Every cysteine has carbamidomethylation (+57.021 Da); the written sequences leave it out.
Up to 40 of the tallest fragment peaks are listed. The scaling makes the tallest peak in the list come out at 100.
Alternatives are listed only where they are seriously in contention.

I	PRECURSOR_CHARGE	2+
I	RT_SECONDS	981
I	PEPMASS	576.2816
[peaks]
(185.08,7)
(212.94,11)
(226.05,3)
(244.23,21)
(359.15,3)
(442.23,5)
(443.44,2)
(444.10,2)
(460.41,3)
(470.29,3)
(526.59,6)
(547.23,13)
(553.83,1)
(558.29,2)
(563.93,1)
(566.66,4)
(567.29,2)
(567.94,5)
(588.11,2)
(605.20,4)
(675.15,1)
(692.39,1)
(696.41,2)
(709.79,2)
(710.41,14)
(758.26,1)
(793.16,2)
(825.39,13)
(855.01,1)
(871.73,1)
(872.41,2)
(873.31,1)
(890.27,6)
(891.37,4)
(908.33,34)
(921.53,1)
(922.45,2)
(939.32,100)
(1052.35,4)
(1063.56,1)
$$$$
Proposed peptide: VLNDYSTDPK
Posterior probability: 99%
Modified residues: none
Formula: C50H78N12O19
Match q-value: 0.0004
Identified fragments: 185.08: a2 | 212.94: b2 | 226.05: y2-H2O | 244.23: y2 | 359.15: y3 | 460.41: y4 | 470.29: y8++ | 526.59: y9++ | 547.23: y5 | 567.29: p-H2O++ | 605.20: b5 | 710.41: y6 | 825.39: y7 | 890.27: b8-H2O | 908.33: b8 | 922.45: y8-NH3 | 939.32: y8 | 1052.35: y9

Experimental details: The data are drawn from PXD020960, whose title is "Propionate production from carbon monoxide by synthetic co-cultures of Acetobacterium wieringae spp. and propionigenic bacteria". The study covers Acetobacterium wieringae and Anaerotignum neopropionicum DSM 3847. The sample: strain: Acetobacterium wieringae strain JM + Anaerotignum neopropionicum DSM 3847; material: cell pellet; treatment: carbon monoxide with 20 mM acetate; medium: basal medium with 1 mM formate, 0.1 g/L yeast extract, 20 mM acetate, CO/N2/CO2 (50:30:20) headspace; time: day 15; extract: SDS lysate, in-gel trypsin digest; fraction: gel slice 2. Proteolytic enzyme: trypsin. Setup: LTQ Orbitrap, CID. MS2 resolution: low (0.5 m/z tolerance).